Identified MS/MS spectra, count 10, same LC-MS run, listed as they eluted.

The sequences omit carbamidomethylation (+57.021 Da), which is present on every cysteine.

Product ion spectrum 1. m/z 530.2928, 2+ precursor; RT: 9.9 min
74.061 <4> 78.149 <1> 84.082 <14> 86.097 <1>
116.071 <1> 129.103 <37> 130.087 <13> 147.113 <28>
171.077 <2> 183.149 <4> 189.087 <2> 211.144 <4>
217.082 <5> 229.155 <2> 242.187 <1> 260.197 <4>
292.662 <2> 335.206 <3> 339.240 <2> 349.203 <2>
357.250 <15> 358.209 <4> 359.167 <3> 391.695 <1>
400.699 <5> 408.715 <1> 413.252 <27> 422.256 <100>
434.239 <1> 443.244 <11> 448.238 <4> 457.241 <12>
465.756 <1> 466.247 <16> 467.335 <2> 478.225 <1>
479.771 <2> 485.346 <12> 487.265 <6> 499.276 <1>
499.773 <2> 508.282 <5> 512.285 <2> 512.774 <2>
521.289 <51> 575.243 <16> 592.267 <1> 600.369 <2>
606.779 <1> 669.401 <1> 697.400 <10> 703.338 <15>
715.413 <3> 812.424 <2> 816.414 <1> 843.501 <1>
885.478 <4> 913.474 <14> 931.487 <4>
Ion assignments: {"a1": 74.061, "K-NH3 immonium": 84.082, "L/I immonium": 86.097, "y1-H2O": 129.103, "y1-NH3": 130.087, "y1": 147.113, "PL-CO internal": 183.149, "a2": 189.087, "PL internal": 211.144, "b2": 217.082, "y2-H2O": 242.187, "y2": 260.197, "y3-H2O": 339.240, "y3": 357.250, "DSR internal": 359.167, "b7-H2O^2": 391.695, "b7^2": 400.699, "y7-H2O^2": 413.252, "y7^2": 422.256, "b8-H2O^2": 448.238, "b8^2": 457.241, "y4-H2O": 467.335, "y8^2": 479.771, "y4": 485.346, "SRDK internal": 487.265, "prec-H2O^2": 521.289, "b5": 575.243, "y5": 600.369, "b6": 703.338, "y7": 843.501, "a8": 885.478, "b8": 913.474}
Plausible peptides:
  TDSRDKPLK 99%
Theoretical neutral mass: 1058.5720 Da
Explained intensity: 83%
Protein: Peptidyl-prolyl cis-trans isomerase B (Ppib, P24369)
Protein's organism: Mus musculus
Residues whose order the peaks leave open: S3-R4

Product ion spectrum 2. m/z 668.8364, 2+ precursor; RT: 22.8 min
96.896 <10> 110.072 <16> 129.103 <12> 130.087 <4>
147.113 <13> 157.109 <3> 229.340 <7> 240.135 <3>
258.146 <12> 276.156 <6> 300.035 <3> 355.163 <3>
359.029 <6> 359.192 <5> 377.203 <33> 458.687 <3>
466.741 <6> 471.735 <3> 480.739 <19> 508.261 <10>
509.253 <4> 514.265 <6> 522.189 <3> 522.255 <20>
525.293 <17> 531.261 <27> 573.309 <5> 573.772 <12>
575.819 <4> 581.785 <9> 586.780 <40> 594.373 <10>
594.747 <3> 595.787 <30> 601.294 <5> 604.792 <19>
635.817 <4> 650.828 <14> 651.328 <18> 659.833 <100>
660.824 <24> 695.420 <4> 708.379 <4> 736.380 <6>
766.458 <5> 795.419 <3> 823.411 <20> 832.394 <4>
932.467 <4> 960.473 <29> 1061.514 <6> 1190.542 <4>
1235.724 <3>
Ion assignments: {"H immonium": 110.072, "y1-H2O": 129.103, "y1-NH3": 130.087, "y1": 147.113, "y2-H2O": 258.146, "y2": 276.156, "y3-H2O": 359.192, "y3": 377.203, "b8-H2O^2": 471.735, "b8^2": 480.739, "y4": 514.265, "b9-H2O^2": 522.255, "b9^2": 531.261, "b5": 573.309, "y10-H2O^2": 581.785, "b10-H2O^2": 586.780, "b10^2": 595.787, "y5": 601.294, "prec-H2O^2": 659.833, "a6": 708.379, "b6": 736.380, "a7": 795.419, "b7": 823.411, "b8": 960.473, "b9": 1061.514, "b10": 1190.542}
Plausible peptides:
  RGYPVYSHTEK 99%
Theoretical neutral mass: 1335.6571 Da
Explained intensity: 68%
Protein: Glycine N-acyltransferase (Glyat, Q91XE0)
Protein's organism: Mus musculus
Residues whose order the peaks leave open: R1-V5

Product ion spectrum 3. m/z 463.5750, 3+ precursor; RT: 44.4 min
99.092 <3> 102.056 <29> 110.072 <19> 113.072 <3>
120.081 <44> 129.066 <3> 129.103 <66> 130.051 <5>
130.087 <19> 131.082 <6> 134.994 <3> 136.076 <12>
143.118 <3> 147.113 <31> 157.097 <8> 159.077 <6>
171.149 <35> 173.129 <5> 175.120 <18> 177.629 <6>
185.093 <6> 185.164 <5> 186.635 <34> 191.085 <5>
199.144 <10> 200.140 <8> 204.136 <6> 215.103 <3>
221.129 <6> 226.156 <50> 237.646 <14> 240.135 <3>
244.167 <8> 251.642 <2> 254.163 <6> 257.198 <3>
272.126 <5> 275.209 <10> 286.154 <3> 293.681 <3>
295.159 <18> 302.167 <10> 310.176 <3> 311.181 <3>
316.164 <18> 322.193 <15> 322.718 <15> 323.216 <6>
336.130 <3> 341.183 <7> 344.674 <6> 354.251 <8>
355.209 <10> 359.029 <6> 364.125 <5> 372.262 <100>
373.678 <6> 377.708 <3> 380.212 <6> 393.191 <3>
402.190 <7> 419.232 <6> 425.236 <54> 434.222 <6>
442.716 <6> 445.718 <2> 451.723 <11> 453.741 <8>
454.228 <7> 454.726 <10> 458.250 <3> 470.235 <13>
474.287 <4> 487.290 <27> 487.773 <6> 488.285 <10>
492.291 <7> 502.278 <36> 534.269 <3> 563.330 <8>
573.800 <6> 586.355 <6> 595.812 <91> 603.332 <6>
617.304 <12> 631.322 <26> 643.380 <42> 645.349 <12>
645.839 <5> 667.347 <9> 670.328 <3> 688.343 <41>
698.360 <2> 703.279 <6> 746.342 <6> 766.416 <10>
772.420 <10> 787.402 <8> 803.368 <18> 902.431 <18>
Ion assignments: {"E immonium": 102.056, "F immonium": 120.081, "y1-H2O": 129.103, "y1-NH3": 130.087, "y1": 147.113, "a2": 185.093, "y3^2": 186.635, "y2-H2O": 257.198, "GVD internal": 272.126, "y2": 275.209, "y5^2": 293.681, "y6^2": 322.193, "DPK internal": 341.183, "y3-H2O": 354.251, "PRT internal": 355.209, "y3": 372.262, "b6^2": 373.678, "y7-H2O^2": 377.708, "b7^2": 402.190, "y11^3": 425.236, "b8-H2O^2": 442.716, "b8^2": 451.723, "b4": 470.235, "y4": 487.290, "PRTF internal": 502.278, "RTFE internal": 534.269, "y5": 586.355, "b5": 617.304, "PRTFE internal": 631.322, "y6": 643.380, "PRTFEG internal": 688.343, "b6": 746.342, "y7": 772.420, "b7": 803.368, "b8": 902.431}
Plausible peptides:
  DPRTFEGVDPKK 90%
Theoretical neutral mass: 1387.7096 Da
Explained intensity: 55%
Protein: Rab GDP dissociation inhibitor beta (Gdi2, Q61598)
Protein's organism: Mus musculus
Residues whose order the peaks leave open: P2-T4

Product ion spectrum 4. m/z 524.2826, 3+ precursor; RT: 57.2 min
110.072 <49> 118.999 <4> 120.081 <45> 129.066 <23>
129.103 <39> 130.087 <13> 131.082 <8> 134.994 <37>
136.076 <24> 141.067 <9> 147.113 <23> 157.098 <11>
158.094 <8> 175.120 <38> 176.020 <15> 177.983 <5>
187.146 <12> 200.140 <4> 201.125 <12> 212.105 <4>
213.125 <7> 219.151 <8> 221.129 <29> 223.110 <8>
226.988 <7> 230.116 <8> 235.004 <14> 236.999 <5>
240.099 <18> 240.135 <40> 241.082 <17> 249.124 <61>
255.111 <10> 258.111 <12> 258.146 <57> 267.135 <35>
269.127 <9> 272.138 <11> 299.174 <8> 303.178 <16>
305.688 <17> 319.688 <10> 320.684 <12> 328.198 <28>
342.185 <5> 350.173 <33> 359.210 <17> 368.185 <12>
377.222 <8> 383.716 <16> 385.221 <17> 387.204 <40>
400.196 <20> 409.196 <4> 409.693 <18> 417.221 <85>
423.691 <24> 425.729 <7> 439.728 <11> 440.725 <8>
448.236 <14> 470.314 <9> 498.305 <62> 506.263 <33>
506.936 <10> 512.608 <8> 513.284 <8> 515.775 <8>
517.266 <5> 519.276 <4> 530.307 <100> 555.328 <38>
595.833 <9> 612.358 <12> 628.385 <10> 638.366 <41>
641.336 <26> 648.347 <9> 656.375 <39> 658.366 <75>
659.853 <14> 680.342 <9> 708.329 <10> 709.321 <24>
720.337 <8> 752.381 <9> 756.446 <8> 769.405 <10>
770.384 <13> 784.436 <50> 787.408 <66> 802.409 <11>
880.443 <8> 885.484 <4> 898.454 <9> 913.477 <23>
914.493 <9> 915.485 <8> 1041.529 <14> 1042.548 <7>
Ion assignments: {"y1-NH3": 158.094, "y1": 175.120, "TQ-H2O internal": 212.105, "TQ internal": 230.116, "QE-H2O internal": 240.099, "b2-NH3": 255.111, "QE internal": 258.111, "b2": 272.138, "y2": 303.178, "b6-H2O^2": 319.688, "b7-H2O^2": 383.716, "b3": 385.221, "y3-NH3": 400.196, "y3": 417.221, "b8-H2O^2": 448.236, "a4": 470.314, "b4": 498.305, "y4-NH3": 513.284, "y4": 530.307, "b5": 555.328, "a6": 628.385, "b6-H2O": 638.366, "y5-NH3": 641.336, "b6": 656.375, "y5": 658.366, "y6-H2O": 769.405, "y6-NH3": 770.384, "b7": 784.436, "y6": 787.408, "a8": 885.484, "b8": 913.477, "b9": 1041.529}
Plausible peptides:
  DRIIGTQEQLNQR 99%
Theoretical neutral mass: 1569.8223 Da
Explained intensity: 44%
Protein: Spectrin beta chain (Sptbn2, Q68FG2)
Protein's organism: Mus musculus
Residues whose order the peaks leave open: D1-R2

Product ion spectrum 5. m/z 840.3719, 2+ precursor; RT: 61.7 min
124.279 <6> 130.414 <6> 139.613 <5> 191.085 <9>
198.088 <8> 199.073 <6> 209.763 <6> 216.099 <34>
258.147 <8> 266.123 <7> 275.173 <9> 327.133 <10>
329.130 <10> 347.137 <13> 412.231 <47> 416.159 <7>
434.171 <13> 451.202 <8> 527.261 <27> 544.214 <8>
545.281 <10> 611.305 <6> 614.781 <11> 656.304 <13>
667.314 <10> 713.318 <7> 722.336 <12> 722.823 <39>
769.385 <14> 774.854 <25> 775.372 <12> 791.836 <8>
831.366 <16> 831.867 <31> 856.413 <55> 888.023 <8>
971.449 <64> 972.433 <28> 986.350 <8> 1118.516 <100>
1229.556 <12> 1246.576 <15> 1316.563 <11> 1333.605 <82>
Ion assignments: {"a2": 191.085, "SQ-H2O internal": 198.088, "SQ internal": 216.099, "y2-NH3": 258.147, "y2": 275.173, "b3-H2O": 329.130, "b3": 347.137, "y3": 412.231, "b4-H2O": 416.159, "b4": 434.171, "y4": 527.261, "b5-H2O": 544.214, "y10-H2O^2": 614.781, "y5": 656.304, "y11^2": 667.314, "y12-H2O^2": 722.336, "y12-NH3^2": 722.823, "y6": 769.385, "y13^2": 774.854, "prec-H2O^2": 831.366, "prec-NH3^2": 831.867, "y7": 856.413, "y8": 971.449, "y9": 1118.516, "y10-NH3": 1229.556, "y10": 1246.576, "y11": 1333.605}
Plausible peptides:
  MSQSQFDSLEDHQK 99%
Theoretical neutral mass: 1678.7257 Da
Explained intensity: 82%
Protein: DnaJ homolog subfamily C member 25 (Dnajc25, A2ALW5)
Protein's organism: Mus musculus
Residues whose order the peaks leave open: S2-Q3, Q13-K14

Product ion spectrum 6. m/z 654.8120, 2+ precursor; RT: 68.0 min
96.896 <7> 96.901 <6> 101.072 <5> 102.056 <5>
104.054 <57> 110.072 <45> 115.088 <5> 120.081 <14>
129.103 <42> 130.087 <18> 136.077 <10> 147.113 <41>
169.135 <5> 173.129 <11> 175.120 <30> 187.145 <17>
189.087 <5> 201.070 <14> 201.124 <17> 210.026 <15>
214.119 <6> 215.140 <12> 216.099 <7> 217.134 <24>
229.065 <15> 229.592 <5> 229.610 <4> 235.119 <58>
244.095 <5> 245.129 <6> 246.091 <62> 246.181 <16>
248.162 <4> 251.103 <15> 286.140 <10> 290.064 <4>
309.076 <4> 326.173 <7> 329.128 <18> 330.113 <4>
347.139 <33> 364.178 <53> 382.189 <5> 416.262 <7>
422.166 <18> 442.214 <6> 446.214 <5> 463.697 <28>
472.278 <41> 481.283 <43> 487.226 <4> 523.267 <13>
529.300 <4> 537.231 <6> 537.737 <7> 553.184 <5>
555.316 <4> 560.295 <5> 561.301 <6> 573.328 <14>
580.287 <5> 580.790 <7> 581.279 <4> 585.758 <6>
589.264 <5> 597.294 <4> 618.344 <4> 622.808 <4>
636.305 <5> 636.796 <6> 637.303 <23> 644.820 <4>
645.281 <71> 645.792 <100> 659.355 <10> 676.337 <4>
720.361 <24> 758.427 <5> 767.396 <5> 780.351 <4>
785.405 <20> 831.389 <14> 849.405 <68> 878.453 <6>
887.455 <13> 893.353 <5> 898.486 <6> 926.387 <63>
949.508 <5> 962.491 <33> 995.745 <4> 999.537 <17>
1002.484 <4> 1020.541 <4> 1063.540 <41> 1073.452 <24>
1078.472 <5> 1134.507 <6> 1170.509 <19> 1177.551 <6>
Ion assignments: {"E immonium": 102.056, "M immonium": 104.054, "y1-H2O": 129.103, "y1-NH3": 130.087, "y1": 147.113, "b2-NH3": 229.065, "b2": 246.091, "y2": 246.181, "PEV internal": 326.173, "b3-H2O": 329.128, "b3-NH3": 330.113, "b3": 347.139, "b4-H2O": 442.214, "y4": 472.278, "y9-H2O^2": 523.267, "y5-H2O": 555.316, "y5": 573.328, "y10-H2O^2": 580.287, "b5": 589.264, "y6": 720.361, "y7-CH4SO": 785.405, "y7-H2O": 831.389, "y7": 849.405, "y8-CH4SO": 898.486, "y8": 962.491, "y9-CH4SO": 999.537, "y9": 1063.540}
Plausible peptides:
  MNTLEM(ox)TPEVK 99%
Theoretical neutral mass: 1307.6101 Da
Explained intensity: 39%
Protein: Heme oxygenase 1 (Hmox1, P14901)
Protein's organism: Mus musculus
Residues whose order the peaks leave open: M1-N2, P8-E9

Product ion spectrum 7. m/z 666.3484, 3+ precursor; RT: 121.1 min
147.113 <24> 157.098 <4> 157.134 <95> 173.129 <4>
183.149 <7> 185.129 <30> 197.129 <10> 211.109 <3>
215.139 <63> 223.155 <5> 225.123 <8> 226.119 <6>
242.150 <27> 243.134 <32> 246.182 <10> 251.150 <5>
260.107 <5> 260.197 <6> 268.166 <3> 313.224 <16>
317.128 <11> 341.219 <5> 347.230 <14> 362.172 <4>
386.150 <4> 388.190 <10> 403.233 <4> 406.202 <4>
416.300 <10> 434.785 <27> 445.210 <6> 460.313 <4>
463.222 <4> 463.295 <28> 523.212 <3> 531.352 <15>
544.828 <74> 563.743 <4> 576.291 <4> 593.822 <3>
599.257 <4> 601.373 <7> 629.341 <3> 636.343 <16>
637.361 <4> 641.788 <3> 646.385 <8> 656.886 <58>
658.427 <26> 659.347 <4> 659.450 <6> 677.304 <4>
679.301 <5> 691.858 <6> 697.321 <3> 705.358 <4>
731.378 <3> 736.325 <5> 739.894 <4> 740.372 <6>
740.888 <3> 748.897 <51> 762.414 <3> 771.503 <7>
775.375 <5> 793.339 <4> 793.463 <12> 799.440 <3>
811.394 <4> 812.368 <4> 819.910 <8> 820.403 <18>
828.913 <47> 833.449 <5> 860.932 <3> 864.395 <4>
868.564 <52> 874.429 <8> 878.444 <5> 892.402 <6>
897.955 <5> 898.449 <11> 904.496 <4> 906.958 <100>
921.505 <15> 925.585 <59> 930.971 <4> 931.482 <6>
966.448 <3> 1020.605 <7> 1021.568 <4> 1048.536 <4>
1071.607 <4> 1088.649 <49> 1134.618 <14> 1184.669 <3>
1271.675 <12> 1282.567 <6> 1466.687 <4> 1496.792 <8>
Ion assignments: {"y1": 147.113, "GV internal": 157.098, "a2": 157.134, "b2": 185.129, "LT-H2O internal": 197.129, "LT internal": 215.139, "PQ internal": 226.119, "b3": 242.150, "y2": 246.182, "VC internal": 260.107, "a4": 313.224, "GVC internal": 317.128, "b4": 341.219, "y3": 347.230, "CPQ internal": 386.150, "y4": 460.313, "CPQH internal": 523.212, "y5": 531.352, "PQHNV internal": 576.291, "y11^2": 636.343, "y12-NH3^2": 691.858, "y13-H2O^2": 739.894, "y13^2": 748.897, "y14-H2O^2": 819.910, "y14-NH3^2": 820.403, "y14^2": 828.913, "y15^2": 878.444, "y16-H2O^2": 897.955, "y16-NH3^2": 898.449, "y16^2": 906.958, "y8": 921.505, "y10": 1134.618, "y11": 1271.675, "b13": 1466.687, "y13": 1496.792}
Plausible peptides:
  AIGVCPQHNVQFDALTVK 99%
Theoretical neutral mass: 1996.0200 Da
Explained intensity: 50%
Protein: ATP-binding cassette sub-family A member 6 (Abca6, Q8K441)
Protein's organism: Mus musculus
Residues whose order the peaks leave open: A1-I2, P6-Q7, N9-V10, Q11-D13
Probably co-isolated: EIYGPILERIK, 2+, precursor 665.89. Ions: b2 243.134, y2 260.197, y3 416.300, b4 463.222, y5 658.427, y7 868.564, y8 925.585, y9 1088.649, b10 1184.669

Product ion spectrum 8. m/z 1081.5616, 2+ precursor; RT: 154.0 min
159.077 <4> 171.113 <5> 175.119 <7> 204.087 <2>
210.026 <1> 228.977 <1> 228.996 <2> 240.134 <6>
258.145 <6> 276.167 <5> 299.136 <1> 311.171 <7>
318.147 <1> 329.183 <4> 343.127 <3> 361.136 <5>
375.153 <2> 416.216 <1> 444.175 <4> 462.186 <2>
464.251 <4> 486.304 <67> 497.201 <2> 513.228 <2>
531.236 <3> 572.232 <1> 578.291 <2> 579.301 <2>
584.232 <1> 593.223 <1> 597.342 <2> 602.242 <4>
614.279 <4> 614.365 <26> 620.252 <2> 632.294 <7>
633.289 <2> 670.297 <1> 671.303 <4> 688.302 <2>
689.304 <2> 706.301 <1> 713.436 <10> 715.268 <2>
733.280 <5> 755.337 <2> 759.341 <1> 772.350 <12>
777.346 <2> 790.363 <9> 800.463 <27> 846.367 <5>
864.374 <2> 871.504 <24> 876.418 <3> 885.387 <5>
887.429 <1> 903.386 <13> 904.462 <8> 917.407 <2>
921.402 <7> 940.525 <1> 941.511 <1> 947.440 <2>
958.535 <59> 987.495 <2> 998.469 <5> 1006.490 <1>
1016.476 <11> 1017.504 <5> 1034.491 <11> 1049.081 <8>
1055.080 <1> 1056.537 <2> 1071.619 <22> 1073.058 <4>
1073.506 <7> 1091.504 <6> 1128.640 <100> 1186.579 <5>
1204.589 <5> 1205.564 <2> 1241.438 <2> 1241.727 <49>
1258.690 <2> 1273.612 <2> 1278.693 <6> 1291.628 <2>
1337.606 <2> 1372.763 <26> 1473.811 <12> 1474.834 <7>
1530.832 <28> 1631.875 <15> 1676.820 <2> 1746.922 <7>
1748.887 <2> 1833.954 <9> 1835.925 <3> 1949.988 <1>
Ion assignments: {"SA internal": 159.077, "b2": 171.113, "y1": 175.119, "b3-H2O": 240.134, "b3": 258.145, "y2": 276.167, "b4-H2O": 311.171, "b4": 329.183, "SASD internal": 361.136, "ASDT internal": 375.153, "b5": 416.216, "y4": 486.304, "b6-H2O": 513.228, "b6": 531.236, "y5-NH3": 597.342, "b7-H2O": 614.279, "y5": 614.365, "b7": 632.294, "b8-H2O": 671.303, "b8": 689.304, "y6": 713.436, "b9-H2O": 772.350, "b9": 790.363, "y7": 800.463, "y8": 871.504, "b10-H2O": 903.386, "b10": 921.402, "y9-H2O": 940.525, "y9-NH3": 941.511, "y9": 958.535, "y20-H2O^2": 987.495, "a11": 1006.490, "b11-H2O": 1016.476, "b11": 1034.491, "y10": 1071.619, "prec-NH3^2": 1073.058, "b12-H2O": 1073.506, "b12": 1091.504, "y11": 1128.640, "b13-H2O": 1186.579, "b13": 1204.589, "y12": 1241.727, "b14-H2O": 1273.612, "b14": 1291.628, "y13": 1372.763, "y14": 1473.811, "y15": 1530.832, "y16": 1631.875, "b18": 1676.820, "y17": 1746.922, "y18": 1833.954}
Plausible peptides:
  AVSASDTGTMLGLSASVQPLTR 99%
Theoretical neutral mass: 2161.1049 Da
Explained intensity: 83%
Residues whose order the peaks leave open: A1-V2, P19-L20

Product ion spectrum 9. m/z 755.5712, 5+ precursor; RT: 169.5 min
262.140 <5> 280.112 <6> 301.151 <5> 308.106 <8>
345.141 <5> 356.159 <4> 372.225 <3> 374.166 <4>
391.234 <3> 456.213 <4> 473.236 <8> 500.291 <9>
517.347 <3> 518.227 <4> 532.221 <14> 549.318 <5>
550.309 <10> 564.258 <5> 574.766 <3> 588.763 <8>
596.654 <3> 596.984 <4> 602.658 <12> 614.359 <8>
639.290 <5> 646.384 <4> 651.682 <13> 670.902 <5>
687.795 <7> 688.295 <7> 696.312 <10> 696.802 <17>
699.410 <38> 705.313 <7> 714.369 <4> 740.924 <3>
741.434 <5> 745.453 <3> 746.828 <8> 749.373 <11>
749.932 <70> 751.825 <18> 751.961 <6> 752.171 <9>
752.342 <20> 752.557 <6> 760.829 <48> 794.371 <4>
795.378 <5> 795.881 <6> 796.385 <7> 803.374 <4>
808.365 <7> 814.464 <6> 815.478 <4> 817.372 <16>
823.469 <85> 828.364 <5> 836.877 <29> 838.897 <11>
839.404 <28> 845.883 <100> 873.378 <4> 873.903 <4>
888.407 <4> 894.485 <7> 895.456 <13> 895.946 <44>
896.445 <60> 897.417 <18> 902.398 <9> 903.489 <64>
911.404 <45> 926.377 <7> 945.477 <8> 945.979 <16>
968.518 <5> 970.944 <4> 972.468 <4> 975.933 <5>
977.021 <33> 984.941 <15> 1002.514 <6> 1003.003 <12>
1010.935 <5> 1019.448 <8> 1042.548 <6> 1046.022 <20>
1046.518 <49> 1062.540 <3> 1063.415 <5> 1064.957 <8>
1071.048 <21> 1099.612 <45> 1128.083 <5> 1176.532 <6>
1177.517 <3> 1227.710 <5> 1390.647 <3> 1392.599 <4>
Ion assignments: {"FC-CO internal": 280.112, "FC internal": 308.106, "TDQ internal": 345.141, "y13^3": 500.291, "y4": 517.347, "b9^2": 532.221, "y14^3": 549.318, "y9^2": 550.309, "b15^3": 564.258, "b10^2": 588.763, "y15^3": 602.658, "y10^2": 614.359, "b11^2": 639.290, "y5": 646.384, "y16^3": 651.682, "y11^2": 670.902, "b12-H2O^2": 687.795, "b12-NH3^2": 688.295, "b12^2": 696.802, "y12^2": 699.410, "y18^3": 714.369, "y13-H2O^2": 740.924, "y6": 745.453, "y13^2": 749.932, "b13-H2O^2": 751.825, "prec-H2O^5": 751.961, "prec-NH3^5": 752.171, "b13^2": 760.829, "b14-H2O^2": 808.365, "y14-H2O^2": 814.464, "b14^2": 817.372, "y14^2": 823.469, "b15-H2O^2": 836.877, "b15^2": 845.883, "y15-H2O^2": 894.485, "b16-H2O^2": 902.398, "y15^2": 903.489, "b16^2": 911.404, "b8": 926.377, "y16-NH3^2": 968.518, "b17-H2O^2": 975.933, "y16^2": 977.021, "b17^2": 984.941, "y17^2": 1042.548, "y18-NH3^2": 1062.540, "b18^2": 1064.957, "y18^2": 1071.048, "y9": 1099.612, "b10": 1176.532, "y10": 1227.710, "b12": 1392.599}
Plausible peptides:
  EGSSHNWQHITDQIGMFCFTGLKPEQVERLTK 99%
Theoretical neutral mass: 3772.8090 Da
Explained intensity: 65%
Protein: Aspartate aminotransferase, mitochondrial (Got2, P05202)
Protein's organism: Mus musculus
Residues whose order the peaks leave open: E1-Q8, P24-Q26, R29-K32

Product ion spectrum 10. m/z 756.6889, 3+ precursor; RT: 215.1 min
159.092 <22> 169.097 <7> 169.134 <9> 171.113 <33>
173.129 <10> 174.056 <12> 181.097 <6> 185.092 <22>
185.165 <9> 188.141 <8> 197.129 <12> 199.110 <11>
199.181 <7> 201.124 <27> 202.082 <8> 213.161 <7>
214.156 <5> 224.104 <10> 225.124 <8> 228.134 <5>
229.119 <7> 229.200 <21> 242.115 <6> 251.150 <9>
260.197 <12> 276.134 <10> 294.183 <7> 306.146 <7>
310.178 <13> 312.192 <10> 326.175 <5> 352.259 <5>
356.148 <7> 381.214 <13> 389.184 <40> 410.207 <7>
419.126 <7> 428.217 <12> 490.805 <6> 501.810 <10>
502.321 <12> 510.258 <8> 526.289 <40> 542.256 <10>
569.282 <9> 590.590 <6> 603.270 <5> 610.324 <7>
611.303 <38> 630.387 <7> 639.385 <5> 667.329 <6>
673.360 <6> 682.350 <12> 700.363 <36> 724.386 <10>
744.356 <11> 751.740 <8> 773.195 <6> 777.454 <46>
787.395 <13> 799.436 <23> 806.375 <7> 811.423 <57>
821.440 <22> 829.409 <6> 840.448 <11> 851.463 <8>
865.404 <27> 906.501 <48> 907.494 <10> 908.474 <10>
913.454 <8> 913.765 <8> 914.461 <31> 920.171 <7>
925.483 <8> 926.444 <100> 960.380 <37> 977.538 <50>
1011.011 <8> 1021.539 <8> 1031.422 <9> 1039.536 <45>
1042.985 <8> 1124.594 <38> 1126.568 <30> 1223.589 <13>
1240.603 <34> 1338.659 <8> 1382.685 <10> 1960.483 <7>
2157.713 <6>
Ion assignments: {"b2": 185.092, "y2": 260.197, "y4": 502.321, "y5": 630.387, "y6": 777.454, "y7": 906.501, "y8": 977.538, "y9": 1124.594, "y11": 1382.685}
Plausible peptides:
  (ac)-AAPSGSVNCEEFAEFQELLK 90%
Theoretical neutral mass: 2267.0416 Da
Explained intensity: 17%
Protein: Protein MIX23 (Mix23, Q8R3Q6)
Protein's organism: Mus musculus
Residues whose order the peaks leave open: A1-A2, P3-C9, E17-L18, L19-K20

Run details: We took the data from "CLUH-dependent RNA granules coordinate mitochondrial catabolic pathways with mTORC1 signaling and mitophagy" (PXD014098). Sample origin: Mus musculus. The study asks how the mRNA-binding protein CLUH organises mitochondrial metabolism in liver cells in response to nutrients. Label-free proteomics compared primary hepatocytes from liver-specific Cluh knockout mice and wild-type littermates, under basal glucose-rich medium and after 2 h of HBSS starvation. Proteolysis was carried out with trypsin. The fragmentation method was HCD, and the measurements were made on Q Exactive.